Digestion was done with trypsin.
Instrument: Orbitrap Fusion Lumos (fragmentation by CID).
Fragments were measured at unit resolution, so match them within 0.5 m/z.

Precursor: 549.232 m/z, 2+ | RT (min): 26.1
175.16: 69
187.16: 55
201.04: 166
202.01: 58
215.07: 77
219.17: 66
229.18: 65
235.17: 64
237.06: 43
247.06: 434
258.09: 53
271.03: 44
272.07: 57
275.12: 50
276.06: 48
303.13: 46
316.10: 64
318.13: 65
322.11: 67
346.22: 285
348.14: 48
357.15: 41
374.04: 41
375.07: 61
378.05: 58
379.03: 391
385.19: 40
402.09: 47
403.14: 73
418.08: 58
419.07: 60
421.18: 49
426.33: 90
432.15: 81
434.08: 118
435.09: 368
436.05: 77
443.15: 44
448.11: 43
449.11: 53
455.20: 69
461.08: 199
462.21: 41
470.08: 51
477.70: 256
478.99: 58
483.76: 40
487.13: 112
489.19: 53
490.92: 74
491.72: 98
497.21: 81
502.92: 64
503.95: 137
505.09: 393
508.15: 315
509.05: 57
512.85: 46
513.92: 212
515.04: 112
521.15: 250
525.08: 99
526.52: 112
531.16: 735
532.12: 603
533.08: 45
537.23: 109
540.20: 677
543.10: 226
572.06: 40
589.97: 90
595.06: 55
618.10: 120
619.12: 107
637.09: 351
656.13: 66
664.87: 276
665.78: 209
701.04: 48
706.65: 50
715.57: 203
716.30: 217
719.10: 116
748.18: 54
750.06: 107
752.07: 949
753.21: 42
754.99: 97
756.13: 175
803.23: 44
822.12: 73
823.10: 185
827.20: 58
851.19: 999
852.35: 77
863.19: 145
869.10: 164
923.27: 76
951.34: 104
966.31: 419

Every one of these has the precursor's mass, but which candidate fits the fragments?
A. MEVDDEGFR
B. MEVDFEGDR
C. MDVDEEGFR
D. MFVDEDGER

The answer is MDVDEEGFR, option C.

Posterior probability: 99%
Fragment matches: 175.16 is y(1), 247.06 is b(2), 318.13 is a(3), 322.11 is y(2), 346.22 is b(3), 379.03 is y(3), 426.33 is y(7) 2+, 443.15 is b(4)-H2O, 461.08 is b(4), 462.21 is b(4) isotope, 508.15 is y(4), 509.05 is y(4) isotope, 540.20 is precursor-H2O 2+, 572.06 is b(5)-H2O, 589.97 is b(5), 637.09 is y(5), 719.10 is b(6), 752.07 is y(6), 753.21 is y(6) isotope, 851.19 is y(7), 852.35 is y(7) isotope, 923.27 is b(8), 966.31 is y(8)